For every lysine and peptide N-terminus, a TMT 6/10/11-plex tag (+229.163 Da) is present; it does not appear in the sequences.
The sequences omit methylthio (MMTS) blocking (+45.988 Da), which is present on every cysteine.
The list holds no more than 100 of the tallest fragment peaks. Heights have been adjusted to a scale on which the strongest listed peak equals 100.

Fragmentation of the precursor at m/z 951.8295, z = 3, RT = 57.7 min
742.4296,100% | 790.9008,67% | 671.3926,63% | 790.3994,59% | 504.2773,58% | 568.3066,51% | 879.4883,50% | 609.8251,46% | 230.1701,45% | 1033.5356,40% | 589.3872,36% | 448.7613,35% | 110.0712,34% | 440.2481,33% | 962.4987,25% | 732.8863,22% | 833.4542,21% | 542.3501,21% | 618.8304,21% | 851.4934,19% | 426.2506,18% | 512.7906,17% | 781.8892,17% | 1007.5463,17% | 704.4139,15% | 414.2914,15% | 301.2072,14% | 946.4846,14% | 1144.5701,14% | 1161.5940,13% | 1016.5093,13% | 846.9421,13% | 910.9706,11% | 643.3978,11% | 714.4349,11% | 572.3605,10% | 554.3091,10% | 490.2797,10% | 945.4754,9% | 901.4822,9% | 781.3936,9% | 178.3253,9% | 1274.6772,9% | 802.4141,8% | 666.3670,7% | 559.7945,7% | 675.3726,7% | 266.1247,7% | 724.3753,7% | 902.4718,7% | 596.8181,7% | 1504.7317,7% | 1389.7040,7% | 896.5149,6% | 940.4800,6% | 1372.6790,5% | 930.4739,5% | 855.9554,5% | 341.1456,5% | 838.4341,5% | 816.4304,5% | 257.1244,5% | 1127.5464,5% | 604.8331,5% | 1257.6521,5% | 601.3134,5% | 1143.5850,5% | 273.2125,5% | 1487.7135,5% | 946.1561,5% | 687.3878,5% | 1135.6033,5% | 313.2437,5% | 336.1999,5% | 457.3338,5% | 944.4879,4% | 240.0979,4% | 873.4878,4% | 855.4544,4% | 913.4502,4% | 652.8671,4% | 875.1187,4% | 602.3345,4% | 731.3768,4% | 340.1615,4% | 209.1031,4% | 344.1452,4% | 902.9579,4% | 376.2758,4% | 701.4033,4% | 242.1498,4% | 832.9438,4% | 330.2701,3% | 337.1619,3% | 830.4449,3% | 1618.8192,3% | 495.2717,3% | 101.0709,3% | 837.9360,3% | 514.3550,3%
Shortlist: {"ALQEAHQQTLDDLQAEEDKVN": 0.99}
Molecular formula: C115[13C]8H199N31[15N]2O44; Theoretical neutral mass: 2852.4558 Da; Intensity explained: 84%; Cleavages seen: 18 of 20; Cleavage: one end was not made by the enzyme; Order not shown by the fragments: K19-N21
Fragment matches: immonium Q (101.0709); immonium H (110.0712); int AH (209.1031); cleaved tag (230.1701); int LQ (242.1498); int QQ (257.1244); int HQ (266.1247); a1 (273.2125); b1 (301.2072); int AHQ (337.1619); int LDD (344.1452); b2 (414.2914); b6²⁺ (440.2481); int KV (457.3338); b7-H2O²⁺ (495.2717); b7²⁺ (504.2773); a3 (514.3550); b3 (542.3501); b8-NH3²⁺ (559.7945); b8²⁺ (568.3066); y3-NH3 (572.3605); y3 (589.3872); int EDK (602.3345); b9-H2O²⁺ (609.8251); b9²⁺ (618.8304); a4 (643.3978); b10-H2O²⁺ (666.3670); b4 (671.3926); b10²⁺ (675.3726); y4-NH3 (687.3878); int EDKV (701.4033); y4 (704.4139); a5 (714.4349); b11-NH3²⁺ (724.3753); int EEDK (731.3768); b11²⁺ (732.8863); b5 (742.4296); b12-H2O²⁺ (781.3936); b12-NH3²⁺ (781.8892); b12²⁺ (790.3994); b12²⁺ iso1 (790.9008); y5-NH3 (816.4304); y5 (833.4542); b13-H2O²⁺ (837.9360); b13-NH3²⁺ (838.4341); b13²⁺ (846.9421); a6 (851.4934); b6 (879.4883); b14²⁺ (910.9706); y6-H2O (944.4879); y6-NH3 (945.4754); prec-NH3³⁺ (946.1561); b15²⁺ (946.4846); y6 (962.4987); b7 (1007.5463); y7-NH3 (1016.5093); y7 (1033.5356); b8 (1135.6033); y8-H2O (1143.5850); y8-NH3 (1144.5701); y8 (1161.5940); y9-NH3 (1257.6521); y9 (1274.6772); y10-NH3 (1372.6790); y10 (1389.7040); y11-NH3 (1487.7135); y11 (1504.7317)

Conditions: The biological material was derived from Mus musculus. The protein sample was treated with trypsin for digestion. MS instrument: Orbitrap Fusion Lumos.